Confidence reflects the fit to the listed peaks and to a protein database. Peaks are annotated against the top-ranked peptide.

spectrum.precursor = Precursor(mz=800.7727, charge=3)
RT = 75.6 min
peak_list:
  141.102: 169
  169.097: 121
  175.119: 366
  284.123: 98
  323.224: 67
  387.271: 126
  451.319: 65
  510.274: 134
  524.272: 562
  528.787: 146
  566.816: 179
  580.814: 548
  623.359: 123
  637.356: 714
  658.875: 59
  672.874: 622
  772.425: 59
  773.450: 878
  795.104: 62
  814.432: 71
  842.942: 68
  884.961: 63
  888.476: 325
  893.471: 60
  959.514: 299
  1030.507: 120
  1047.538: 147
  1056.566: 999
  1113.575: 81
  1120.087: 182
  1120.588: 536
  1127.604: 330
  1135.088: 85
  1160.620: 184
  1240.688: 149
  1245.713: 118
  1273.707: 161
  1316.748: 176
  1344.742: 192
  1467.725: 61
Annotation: internal AP-28 141.102 | internal AP 169.097 | y1 175.119 | internal PAD 284.123 | y3 387.271 | b6(2+) 524.272 | y10(2+) 528.787 | b7(2+) 580.814 | b8(2+) 637.356 | b9(2+) 672.874 | b4-17 772.425 | y7 773.450 | b12(2+) 814.432 | b13(2+) 842.942 | b14-17(2+) 884.961 | y8 888.476 | b14(2+) 893.471 | y9 959.514 | b6-17 1030.507 | b6 1047.538 | y10 1056.566 | y11 1127.604 | b7 1160.620 | y12 1240.688 | a8 1245.713 | b8 1273.707 | a9 1316.748 | b9 1344.742
Assignment: (tmtpro)-AREQEELLAPADGTVELVR
Confidence: secure
Formula: C97[13C]7H175N27[15N]2O35; Monoisotopic mass: 2399.2981 Da; Intensity explained: 83%; Cleavages seen: 11 of 18; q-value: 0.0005; Organism: Homo sapiens; Measured neutral mass: 2399.296 Da; Stretches of unproven order: A1-E6, V15-E16, L17-V18

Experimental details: The biological source of the sample is Homo sapiens. Digestion: trypsin. Fragment spectra were generated by HCD and measured on Orbitrap Exploris 480.